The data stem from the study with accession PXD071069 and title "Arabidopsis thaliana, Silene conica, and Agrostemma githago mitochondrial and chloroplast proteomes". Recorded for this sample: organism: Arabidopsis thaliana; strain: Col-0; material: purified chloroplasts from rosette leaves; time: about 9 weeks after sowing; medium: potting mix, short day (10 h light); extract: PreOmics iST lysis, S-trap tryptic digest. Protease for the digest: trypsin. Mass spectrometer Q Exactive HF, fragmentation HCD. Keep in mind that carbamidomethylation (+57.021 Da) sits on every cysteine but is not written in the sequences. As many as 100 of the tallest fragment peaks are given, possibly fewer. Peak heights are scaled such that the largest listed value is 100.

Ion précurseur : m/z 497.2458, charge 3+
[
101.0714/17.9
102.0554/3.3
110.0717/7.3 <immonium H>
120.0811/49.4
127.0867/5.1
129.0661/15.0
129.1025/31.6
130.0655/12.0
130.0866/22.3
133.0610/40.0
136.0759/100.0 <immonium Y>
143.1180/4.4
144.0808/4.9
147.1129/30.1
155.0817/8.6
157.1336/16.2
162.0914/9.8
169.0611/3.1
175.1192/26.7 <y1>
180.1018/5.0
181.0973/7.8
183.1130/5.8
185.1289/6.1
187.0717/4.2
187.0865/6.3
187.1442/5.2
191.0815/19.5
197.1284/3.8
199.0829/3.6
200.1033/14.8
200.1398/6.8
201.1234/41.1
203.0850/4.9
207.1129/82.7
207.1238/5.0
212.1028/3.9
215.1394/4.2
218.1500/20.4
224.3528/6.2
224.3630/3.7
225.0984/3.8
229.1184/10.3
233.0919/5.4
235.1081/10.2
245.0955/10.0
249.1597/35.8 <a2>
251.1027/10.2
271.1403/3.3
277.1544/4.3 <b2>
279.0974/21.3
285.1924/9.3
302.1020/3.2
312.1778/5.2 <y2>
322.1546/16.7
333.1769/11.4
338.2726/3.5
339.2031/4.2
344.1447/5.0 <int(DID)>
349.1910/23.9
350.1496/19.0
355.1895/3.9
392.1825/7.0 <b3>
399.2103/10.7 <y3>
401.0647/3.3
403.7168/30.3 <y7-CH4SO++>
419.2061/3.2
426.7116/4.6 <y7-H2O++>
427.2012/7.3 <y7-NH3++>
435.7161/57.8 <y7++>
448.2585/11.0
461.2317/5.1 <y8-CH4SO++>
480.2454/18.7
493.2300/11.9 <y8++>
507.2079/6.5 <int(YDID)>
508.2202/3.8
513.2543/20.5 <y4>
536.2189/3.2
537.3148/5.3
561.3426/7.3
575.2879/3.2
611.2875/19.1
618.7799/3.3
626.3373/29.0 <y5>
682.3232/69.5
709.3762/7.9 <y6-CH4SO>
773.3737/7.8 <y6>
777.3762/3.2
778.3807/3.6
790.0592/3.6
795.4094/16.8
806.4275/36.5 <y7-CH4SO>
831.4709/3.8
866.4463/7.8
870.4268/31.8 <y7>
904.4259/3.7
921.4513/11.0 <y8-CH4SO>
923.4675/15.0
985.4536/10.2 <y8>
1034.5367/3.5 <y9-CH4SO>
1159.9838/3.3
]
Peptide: IYDIDPM[Oxidation]LNSHR
Probability: 0.90
Mods: oxidation on M7; Theoretical neutral mass: 1488.7031 Da; Explained intensity: 35%; Measured neutral mass: 1488.716 Da; Residues the ladder does not order: I1-Y2
Probably co-isolated: AGAIAMFGEK [z=2] - b2 129.0661, y1 147.1129, b3 200.1033, y3 333.1769, y4 480.2454, y5 611.2875, y6 682.3232, y7 795.4094, y8 866.4463, y9 923.4675